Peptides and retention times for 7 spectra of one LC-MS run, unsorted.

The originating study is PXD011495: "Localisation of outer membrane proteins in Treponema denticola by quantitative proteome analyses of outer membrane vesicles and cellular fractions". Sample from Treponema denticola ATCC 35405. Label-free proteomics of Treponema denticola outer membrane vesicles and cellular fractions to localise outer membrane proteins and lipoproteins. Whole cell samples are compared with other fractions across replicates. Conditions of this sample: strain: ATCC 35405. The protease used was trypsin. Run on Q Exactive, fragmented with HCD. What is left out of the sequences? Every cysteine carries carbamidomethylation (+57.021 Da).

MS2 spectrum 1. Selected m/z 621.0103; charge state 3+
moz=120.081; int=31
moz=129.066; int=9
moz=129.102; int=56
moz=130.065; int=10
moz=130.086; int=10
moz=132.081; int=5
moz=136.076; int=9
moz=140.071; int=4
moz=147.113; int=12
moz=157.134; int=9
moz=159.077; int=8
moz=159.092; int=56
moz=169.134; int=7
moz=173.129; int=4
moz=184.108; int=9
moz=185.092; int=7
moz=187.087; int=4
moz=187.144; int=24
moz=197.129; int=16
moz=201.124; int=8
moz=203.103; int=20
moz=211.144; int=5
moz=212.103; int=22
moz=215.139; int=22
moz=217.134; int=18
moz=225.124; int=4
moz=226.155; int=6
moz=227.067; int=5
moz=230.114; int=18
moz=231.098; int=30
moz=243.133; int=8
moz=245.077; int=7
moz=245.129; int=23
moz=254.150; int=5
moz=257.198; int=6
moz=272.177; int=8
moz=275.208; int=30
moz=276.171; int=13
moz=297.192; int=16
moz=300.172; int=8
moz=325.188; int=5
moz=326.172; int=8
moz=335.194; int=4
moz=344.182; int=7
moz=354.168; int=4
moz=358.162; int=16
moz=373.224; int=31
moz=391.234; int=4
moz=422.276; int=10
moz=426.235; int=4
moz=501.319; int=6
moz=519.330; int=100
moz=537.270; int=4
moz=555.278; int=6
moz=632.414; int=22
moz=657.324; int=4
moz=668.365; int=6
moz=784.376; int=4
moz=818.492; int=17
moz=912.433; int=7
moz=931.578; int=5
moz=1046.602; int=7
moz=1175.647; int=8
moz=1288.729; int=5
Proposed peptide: AGTLTELEDIWLPFKK
Est. probability: 0.99
Matched peaks: {"immonium F": 120.081, "b2": 129.066, "y1-H2O": 129.102, "y1-NH3": 130.086, "y1": 147.113, "internal GT": 159.077, "immonium W": 159.092, "internal TL-CO": 187.144, "internal TL-H2O": 197.129, "internal TE-CO": 203.103, "internal LP": 211.144, "b3-H2O": 212.103, "internal TL": 215.139, "internal PF-CO": 217.134, "internal EL-H2O": 225.124, "internal ED-H2O": 227.067, "b3": 230.114, "internal TE": 231.098, "internal EL": 243.133, "internal ED": 245.077, "internal PF": 245.129, "y2-H2O": 257.198, "internal IW-CO": 272.177, "y2": 275.208, "internal FK": 276.171, "internal IW": 300.172, "b4-H2O": 325.188, "internal LTE-H2O": 326.172, "internal LTE": 344.182, "internal LED": 358.162, "internal PFK": 373.224, "y3": 422.276, "b5-H2O": 426.235, "y4-H2O": 501.319, "y4": 519.330, "b6-H2O": 555.278, "y5": 632.414, "b7-H2O": 668.365, "y6": 818.492, "b9-H2O": 912.433, "y7": 931.578, "y8": 1046.602, "y9": 1175.647, "y10": 1288.729}
Recorded at 79.0 min

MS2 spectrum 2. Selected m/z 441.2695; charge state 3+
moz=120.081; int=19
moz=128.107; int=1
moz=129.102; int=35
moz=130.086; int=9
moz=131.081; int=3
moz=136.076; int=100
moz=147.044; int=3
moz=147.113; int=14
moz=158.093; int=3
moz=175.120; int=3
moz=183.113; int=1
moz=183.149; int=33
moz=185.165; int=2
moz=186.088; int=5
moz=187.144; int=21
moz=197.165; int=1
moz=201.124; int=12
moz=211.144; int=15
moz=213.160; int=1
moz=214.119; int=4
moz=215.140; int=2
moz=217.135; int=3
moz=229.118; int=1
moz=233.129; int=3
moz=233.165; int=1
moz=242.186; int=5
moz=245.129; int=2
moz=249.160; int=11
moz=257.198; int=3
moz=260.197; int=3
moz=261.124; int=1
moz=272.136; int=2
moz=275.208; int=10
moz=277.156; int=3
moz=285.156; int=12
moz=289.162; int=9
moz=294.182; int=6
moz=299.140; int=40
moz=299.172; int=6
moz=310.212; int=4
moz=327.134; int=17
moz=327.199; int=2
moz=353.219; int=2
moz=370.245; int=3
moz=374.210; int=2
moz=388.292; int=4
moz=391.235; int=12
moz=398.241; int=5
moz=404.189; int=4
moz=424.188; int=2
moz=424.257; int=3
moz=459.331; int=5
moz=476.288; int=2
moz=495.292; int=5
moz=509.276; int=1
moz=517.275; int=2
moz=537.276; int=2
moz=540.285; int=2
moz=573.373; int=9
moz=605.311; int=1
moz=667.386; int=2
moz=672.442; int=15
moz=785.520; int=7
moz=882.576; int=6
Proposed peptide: YYIPIVNALKK
Est. probability: 0.99
Matched peaks: {"y1-H2O": 129.102, "y1-NH3": 130.086, "immonium Y": 136.076, "y1": 147.113, "internal NA-CO": 158.093, "internal IP-CO": 183.149, "internal IV-CO": 185.165, "internal NA": 186.088, "internal IP": 211.144, "internal IV": 213.160, "internal VN": 214.119, "internal LK": 242.186, "internal YI-CO": 249.160, "y2-H2O": 257.198, "y2": 275.208, "internal YI": 277.156, "internal VNA": 285.156, "a2": 299.140, "internal NAL": 299.172, "internal PIV": 310.212, "b2": 327.134, "internal YIP": 374.210, "y3": 388.292, "internal IVNA": 398.241, "internal PIVN": 424.257, "y4": 459.331, "internal PIVNA": 495.292, "a4": 509.276, "b4": 537.276, "y5": 573.373, "y6": 672.442, "y7": 785.520, "y8": 882.576}
Recorded at 68.5 min

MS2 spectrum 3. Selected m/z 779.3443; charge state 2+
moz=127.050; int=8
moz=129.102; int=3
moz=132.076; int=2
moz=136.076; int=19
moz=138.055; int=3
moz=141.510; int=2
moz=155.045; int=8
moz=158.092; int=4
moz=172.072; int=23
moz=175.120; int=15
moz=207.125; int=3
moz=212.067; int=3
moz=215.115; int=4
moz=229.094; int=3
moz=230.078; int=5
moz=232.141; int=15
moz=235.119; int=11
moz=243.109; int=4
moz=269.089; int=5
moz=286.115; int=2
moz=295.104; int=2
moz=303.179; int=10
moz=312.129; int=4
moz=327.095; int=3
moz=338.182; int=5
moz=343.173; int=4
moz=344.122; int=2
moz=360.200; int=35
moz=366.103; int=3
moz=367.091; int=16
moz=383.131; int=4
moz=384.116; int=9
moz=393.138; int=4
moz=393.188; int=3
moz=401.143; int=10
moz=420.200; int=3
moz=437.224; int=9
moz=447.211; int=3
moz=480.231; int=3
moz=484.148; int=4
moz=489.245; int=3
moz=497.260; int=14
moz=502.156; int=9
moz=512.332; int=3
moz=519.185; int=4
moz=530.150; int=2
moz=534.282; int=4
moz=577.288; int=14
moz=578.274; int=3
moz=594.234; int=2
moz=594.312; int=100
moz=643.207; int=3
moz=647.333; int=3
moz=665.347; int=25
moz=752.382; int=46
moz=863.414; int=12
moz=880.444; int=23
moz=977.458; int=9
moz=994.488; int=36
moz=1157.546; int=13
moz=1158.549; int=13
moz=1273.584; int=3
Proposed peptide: GNNDYNQSAPHGAGR
Est. probability: 0.99
Matched peaks: {"immonium Y": 136.076, "b2-NH3": 155.045, "y1-NH3": 158.092, "b2": 172.072, "y1": 175.120, "internal PH-CO": 207.125, "y2-NH3": 215.115, "internal NN": 229.094, "internal ND": 230.078, "y2": 232.141, "internal PH": 235.119, "internal NQ": 243.109, "b3-NH3": 269.089, "b3": 286.115, "y3": 303.179, "y4-NH3": 343.173, "internal NND": 344.122, "y4": 360.200, "b4-H2O": 383.131, "b4-NH3": 384.116, "internal SAPH": 393.188, "b4": 401.143, "internal PHGAG": 420.200, "y5-NH3": 480.231, "y5": 497.260, "y6-NH3": 577.288, "y6": 594.312, "y7": 665.347, "y8": 752.382, "y9-NH3": 863.414, "y9": 880.444, "y10-NH3": 977.458, "y10": 994.488, "y11": 1157.546, "y11 13C": 1158.549}
Recorded at 19.8 min

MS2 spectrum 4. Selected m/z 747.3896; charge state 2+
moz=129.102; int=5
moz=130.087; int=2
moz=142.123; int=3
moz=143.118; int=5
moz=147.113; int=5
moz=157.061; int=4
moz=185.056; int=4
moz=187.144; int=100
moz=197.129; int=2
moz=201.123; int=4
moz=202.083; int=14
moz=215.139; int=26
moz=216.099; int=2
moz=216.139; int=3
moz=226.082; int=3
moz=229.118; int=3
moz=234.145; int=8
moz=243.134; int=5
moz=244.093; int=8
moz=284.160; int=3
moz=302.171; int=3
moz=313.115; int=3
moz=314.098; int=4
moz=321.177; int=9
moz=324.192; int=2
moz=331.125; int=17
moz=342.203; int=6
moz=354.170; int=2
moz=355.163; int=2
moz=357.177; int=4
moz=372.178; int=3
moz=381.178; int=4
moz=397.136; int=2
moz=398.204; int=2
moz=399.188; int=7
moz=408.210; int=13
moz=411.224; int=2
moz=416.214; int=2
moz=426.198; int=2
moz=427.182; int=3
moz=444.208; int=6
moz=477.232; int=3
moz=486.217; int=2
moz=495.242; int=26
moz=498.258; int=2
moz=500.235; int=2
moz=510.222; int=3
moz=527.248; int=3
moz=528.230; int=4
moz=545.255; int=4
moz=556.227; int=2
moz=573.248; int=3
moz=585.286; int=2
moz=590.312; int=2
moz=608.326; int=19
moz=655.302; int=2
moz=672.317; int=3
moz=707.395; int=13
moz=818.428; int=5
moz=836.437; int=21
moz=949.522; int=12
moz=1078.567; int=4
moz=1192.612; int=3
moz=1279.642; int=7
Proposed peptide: TLSNEIEVLSSSSK
Est. probability: 0.99
Matched peaks: {"y1-H2O": 129.102, "y1-NH3": 130.087, "y1": 147.113, "a2": 187.144, "b2-H2O": 197.129, "internal LS": 201.123, "internal SN": 202.083, "b2": 215.139, "internal NE-CO": 216.099, "internal NE-H2O": 226.082, "internal EV": 229.118, "y2": 234.145, "internal EI": 243.134, "internal NE": 244.093, "b3-H2O": 284.160, "b3": 302.171, "internal SNE-H2O": 313.115, "y3": 321.177, "internal IEV-H2O": 324.192, "internal SNE": 331.125, "internal IEV": 342.203, "internal NEI": 357.177, "internal EIE": 372.178, "b4-H2O": 398.204, "b4-NH3": 399.188, "y4": 408.210, "b4": 416.214, "internal LSNE": 444.208, "y5-H2O": 477.232, "internal NEIE": 486.217, "y5": 495.242, "b5-H2O": 527.248, "b5-NH3": 528.230, "b5": 545.255, "y6-H2O": 590.312, "y6": 608.326, "y7": 707.395, "y8-H2O": 818.428, "y8": 836.437, "y9": 949.522, "y10": 1078.567, "y11": 1192.612, "y12": 1279.642}
Recorded at 63.6 min

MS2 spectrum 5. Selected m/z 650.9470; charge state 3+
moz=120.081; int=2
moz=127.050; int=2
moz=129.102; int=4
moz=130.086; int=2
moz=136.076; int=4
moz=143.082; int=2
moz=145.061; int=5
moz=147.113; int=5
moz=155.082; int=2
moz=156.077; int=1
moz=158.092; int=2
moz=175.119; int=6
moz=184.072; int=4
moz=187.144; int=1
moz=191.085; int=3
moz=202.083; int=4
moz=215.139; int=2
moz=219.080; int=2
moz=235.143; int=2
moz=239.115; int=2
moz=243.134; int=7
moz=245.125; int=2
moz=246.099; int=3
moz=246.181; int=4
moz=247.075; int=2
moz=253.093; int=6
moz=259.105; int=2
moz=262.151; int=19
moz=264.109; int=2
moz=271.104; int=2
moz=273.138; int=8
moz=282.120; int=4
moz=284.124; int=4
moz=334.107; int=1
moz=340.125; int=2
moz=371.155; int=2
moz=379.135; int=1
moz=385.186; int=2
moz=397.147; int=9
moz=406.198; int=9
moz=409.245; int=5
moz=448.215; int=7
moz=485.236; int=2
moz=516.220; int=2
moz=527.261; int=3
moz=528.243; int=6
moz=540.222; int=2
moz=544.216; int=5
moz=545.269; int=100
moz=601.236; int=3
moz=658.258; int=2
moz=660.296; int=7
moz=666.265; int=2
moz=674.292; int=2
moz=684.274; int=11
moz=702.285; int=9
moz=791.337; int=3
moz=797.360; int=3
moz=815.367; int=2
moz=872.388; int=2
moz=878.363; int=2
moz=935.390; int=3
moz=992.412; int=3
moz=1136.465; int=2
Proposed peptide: GSHDFGTIGSGGSMDPGESR
Est. probability: 0.99
Matched peaks: {"immonium F": 120.081, "b2-H2O": 127.050, "b2": 145.061, "internal PG": 155.082, "y1-NH3": 158.092, "y1": 175.119, "internal GSG-H2O": 184.072, "internal TI-CO": 187.144, "internal SM-CO": 191.085, "internal GSG": 202.083, "internal TI": 215.139, "internal SM": 219.080, "y2-NH3": 245.125, "internal MD": 247.075, "internal HD": 253.093, "internal GSGG": 259.105, "y2": 262.151, "b3-H2O": 264.109, "y5²⁺": 273.138, "b3": 282.120, "internal PGE": 284.124, "internal SMD": 334.107, "internal SHD": 340.125, "internal PGES": 371.155, "b4-H2O": 379.135, "b4": 397.147, "y4": 448.215, "a5": 516.220, "y5-H2O": 527.261, "y5-NH3": 528.243, "y11²⁺": 540.222, "b5": 544.216, "y5": 545.269, "b6": 601.236, "y6": 660.296, "a7": 674.292, "b7-H2O": 684.274, "b7": 702.285, "y7": 791.337, "b8-H2O": 797.360, "b8": 815.367, "b9": 872.388, "y8": 878.363, "y9": 935.390, "y10": 992.412, "y12": 1136.465}
Recorded at 44.4 min

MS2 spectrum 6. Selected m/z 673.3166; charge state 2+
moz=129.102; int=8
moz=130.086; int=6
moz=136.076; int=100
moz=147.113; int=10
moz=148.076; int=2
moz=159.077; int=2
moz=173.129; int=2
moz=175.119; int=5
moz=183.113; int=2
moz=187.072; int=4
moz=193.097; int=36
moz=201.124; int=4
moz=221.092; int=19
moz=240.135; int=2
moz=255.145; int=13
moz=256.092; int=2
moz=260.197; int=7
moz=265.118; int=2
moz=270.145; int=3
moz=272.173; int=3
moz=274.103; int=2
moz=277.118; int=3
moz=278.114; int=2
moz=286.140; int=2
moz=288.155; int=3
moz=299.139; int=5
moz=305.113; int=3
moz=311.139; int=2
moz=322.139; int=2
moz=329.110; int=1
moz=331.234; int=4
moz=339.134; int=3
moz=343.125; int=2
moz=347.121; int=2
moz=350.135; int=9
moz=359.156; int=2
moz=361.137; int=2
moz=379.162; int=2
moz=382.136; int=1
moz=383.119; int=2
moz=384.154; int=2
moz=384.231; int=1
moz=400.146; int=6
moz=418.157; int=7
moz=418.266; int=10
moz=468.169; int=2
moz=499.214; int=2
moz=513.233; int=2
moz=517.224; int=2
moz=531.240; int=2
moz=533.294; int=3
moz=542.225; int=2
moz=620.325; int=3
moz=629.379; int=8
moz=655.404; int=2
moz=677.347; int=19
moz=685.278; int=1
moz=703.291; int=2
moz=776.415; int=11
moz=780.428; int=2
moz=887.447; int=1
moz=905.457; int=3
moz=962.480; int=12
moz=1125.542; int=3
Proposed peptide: GYYGEVGSDSAIK
Est. probability: 0.99
Matched peaks: {"y1-H2O": 129.102, "y1-NH3": 130.086, "immonium Y": 136.076, "y1": 147.113, "internal SA": 159.077, "internal GE": 187.072, "a2": 193.097, "b2": 221.092, "internal DSA-H2O": 256.092, "y2": 260.197, "internal DSA": 274.103, "internal GEV": 286.140, "y3": 331.234, "internal GSDS": 347.121, "internal YGE": 350.135, "internal VGSD": 359.156, "internal SDSA": 361.137, "b3": 384.154, "y4": 418.266, "y5": 533.294, "y6": 620.325, "y7": 677.347, "y8": 776.415, "y9-H2O": 887.447, "y9": 905.457, "y10": 962.480, "y11": 1125.542}
Recorded at 44.3 min

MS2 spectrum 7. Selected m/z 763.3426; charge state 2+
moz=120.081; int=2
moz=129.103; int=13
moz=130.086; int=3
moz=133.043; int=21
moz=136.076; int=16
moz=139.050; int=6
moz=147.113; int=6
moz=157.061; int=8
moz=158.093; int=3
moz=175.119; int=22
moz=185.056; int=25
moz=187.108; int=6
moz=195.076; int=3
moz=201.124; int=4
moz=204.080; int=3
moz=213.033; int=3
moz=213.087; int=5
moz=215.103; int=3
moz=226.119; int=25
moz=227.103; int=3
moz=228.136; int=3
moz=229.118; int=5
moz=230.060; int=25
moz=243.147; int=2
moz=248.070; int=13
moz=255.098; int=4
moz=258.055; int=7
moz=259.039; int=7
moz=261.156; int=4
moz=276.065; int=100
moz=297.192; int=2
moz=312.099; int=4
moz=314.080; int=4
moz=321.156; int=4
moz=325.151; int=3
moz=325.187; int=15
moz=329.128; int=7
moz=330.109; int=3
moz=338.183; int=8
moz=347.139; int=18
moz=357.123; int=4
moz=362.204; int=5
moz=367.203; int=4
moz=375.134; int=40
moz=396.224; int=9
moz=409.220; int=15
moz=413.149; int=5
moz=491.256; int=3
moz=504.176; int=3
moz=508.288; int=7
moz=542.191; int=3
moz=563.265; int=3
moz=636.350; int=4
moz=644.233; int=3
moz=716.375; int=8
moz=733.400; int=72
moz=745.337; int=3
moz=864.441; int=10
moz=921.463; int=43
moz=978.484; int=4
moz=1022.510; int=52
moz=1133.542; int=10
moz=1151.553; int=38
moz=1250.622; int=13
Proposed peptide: CDVETGMPQVAYR
Est. probability: 0.99
Matched peaks: {"a1": 133.043, "immonium Y": 136.076, "y1-NH3": 158.093, "y1": 175.119, "internal DV-CO": 187.108, "internal VE-CO": 201.124, "internal DV": 215.103, "internal PQ": 226.119, "internal QV": 228.136, "internal VE": 229.118, "a2": 248.070, "b2-H2O": 258.055, "b2": 276.065, "y2-NH3": 321.156, "internal PQV": 325.187, "y2": 338.183, "a3": 347.139, "b3-H2O": 357.123, "y6²⁺": 367.203, "b3": 375.134, "internal PQVA": 396.224, "y3": 409.220, "b4": 504.176, "y4": 508.288, "y5": 636.350, "b6-H2O": 644.233, "y6-NH3": 716.375, "y6": 733.400, "y7": 864.441, "y8": 921.463, "y9": 1022.510, "y10-H2O": 1133.542, "y10": 1151.553, "y11": 1250.622}
Recorded at 53.1 min